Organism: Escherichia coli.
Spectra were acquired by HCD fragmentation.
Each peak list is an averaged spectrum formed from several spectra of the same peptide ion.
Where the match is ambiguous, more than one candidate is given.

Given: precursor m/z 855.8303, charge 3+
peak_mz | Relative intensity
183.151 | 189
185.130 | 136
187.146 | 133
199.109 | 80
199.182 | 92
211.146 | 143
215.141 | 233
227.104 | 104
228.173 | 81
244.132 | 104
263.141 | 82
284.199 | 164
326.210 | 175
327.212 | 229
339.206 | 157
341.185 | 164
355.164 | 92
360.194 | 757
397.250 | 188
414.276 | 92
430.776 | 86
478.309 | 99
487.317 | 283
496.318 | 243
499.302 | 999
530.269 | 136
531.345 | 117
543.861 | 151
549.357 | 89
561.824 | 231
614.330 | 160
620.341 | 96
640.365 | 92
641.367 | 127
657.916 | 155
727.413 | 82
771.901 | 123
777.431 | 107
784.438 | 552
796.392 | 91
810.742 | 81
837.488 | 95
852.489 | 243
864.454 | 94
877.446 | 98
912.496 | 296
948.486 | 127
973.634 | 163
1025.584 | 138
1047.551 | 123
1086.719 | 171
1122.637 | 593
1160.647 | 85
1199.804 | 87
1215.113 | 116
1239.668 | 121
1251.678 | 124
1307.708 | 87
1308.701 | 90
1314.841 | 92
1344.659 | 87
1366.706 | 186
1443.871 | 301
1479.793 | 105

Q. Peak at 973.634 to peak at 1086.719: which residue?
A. The two peaks differ by 113.085; this matches leucine or isoleucine (L/I), residue mass 113.084.

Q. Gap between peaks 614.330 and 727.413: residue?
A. The observed gap, 113.083, agrees with the residue mass of leucine or isoleucine (L/I), 113.084.

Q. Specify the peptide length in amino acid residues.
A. Peptide length = 23 residues.

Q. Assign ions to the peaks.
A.
  183.15 internal PL-CO
  185.13 b2
  187.15 internal TL-CO
  199.11 internal PT
  211.15 internal PL
  215.14 internal TL
  227.10 internal EP
  228.17 internal VK
  284.20 b3
  339.21 internal PLQ
  430.78 b8^2
  478.31 b9-H2O^2
  487.32 b9^2
  499.30 y4
  531.35 b5-H2O
  543.86 b10^2
  549.36 b5
  561.82 y10^2
  614.33 y5
  657.92 b12^2
  727.41 y6
  784.44 y7
  912.50 y8
  973.63 b9
  1025.58 y9
  1086.72 b10
  1122.64 y10
  1199.80 b11
  1251.68 y11
  1314.84 b12
  1366.71 y12
  1443.87 b13
  1479.79 y13

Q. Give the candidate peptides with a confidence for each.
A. ALVKHPTLLILDEPLQGLDPLNR, very high, 99%

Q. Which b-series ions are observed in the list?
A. b2, b3, b5, b8, b9, b10, b11, b12 and b13.

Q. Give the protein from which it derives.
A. ABC transporter ATP-binding protein ModF (modF, P31060), residues 415 to 437.

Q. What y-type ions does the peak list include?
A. y4, y5, y6, y7, y8, y9, y10, y11, y12 and y13.